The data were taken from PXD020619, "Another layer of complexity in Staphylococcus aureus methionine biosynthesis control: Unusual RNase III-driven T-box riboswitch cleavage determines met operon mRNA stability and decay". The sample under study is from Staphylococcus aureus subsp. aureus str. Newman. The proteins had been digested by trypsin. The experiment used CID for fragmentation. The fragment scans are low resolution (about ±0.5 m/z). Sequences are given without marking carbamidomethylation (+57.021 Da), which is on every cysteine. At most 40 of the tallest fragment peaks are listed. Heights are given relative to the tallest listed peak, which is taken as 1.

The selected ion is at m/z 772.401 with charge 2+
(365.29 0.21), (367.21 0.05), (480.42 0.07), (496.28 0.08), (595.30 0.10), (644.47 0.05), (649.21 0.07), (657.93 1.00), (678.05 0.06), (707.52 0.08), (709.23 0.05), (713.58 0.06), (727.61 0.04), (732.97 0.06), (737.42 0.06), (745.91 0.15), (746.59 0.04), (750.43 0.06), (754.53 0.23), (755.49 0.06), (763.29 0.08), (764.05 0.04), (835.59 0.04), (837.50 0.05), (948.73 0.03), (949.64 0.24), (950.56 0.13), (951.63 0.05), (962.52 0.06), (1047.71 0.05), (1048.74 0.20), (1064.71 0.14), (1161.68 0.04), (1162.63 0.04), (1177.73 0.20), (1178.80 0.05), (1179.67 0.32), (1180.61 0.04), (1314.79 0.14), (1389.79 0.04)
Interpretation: TQHEVNQNIDPLK(+8)
Estimated probability: 0.99
Also possible: none
Molecular formula: C59[13C]6H106N18[15N]2O23 | Cleavages seen: 9 of 12 | From protein: Acetolactate synthase (ilvB, A0A0H3K9N7) | Location: 4-16 | Species: Staphylococcus aureus | Order not shown by the fragments: T1-Q2, N8-I9, P11-L12
Assigned peaks: y3 (365.29), y4 (480.42), y6 (707.52), y7 (835.59), y8 (949.64), y9 (1048.74), y10 (1177.73), y11 (1314.79), y11++ (657.93), b3 (367.21), b4 (496.28), b5 (595.30), b7 (837.50), b9 (1064.71), b10 (1179.67), b12 (1389.79), b9-NH3 (1047.71), b10-H2O (1161.68), prec-H2O++ (763.29), y8 13C (950.56), y10 13C (1178.80), b10 13C (1180.61)